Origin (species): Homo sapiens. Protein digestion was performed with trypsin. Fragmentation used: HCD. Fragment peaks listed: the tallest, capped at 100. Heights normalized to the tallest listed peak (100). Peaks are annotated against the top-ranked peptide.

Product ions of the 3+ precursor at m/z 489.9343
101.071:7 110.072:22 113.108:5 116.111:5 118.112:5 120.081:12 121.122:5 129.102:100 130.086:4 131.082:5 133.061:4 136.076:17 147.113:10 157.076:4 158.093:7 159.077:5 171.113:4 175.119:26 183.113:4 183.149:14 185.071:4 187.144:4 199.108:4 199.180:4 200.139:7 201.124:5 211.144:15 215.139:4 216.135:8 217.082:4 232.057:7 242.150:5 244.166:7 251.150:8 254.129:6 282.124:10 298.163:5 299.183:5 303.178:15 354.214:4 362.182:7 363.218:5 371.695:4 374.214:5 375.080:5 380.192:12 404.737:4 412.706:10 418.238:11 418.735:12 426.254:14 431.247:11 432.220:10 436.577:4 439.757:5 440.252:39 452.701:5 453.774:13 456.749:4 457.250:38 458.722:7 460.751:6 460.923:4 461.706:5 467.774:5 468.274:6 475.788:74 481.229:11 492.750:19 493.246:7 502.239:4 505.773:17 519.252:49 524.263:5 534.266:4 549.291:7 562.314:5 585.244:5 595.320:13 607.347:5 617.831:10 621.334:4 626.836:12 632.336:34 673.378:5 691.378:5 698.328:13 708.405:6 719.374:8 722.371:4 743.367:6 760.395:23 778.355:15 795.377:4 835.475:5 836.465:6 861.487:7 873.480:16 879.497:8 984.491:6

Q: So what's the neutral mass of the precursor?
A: 1466.781 Da; that is (m/z − 1.00728) times 3.

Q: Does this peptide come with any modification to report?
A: Negative.

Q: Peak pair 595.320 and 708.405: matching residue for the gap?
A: The match is leucine or isoleucine (L/I): gap 113.085, residue mass 113.084.

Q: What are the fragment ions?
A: {"101.071": "Imm-Q", "110.072": "Imm-H", "158.093": "y_1-NH3", "175.119": "y_1", "199.108": "b_2-NH3", "216.135": "b_2", "298.163": "b_5(2+)", "303.178": "y_3", "362.182": "int. ELH-H2O", "371.695": "y_7-H2O(2+)", "380.192": "int. ELH", "418.735": "b_7(2+)", "432.220": "y_4", "440.252": "b_4-H2O", "460.923": "y_12(3+)", "505.773": "y_9(2+)", "519.252": "y_5", "562.314": "y_10(2+)", "595.320": "b_5", "617.831": "y_11-H2O(2+)", "626.836": "y_11(2+)", "632.336": "y_6", "691.378": "b_6-NH3", "708.405": "b_6", "743.367": "y_7-NH3", "760.395": "y_7", "836.465": "b_7", "873.480": "y_8"}

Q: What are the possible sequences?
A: SKELHLQISEAGR (confidence 0.99)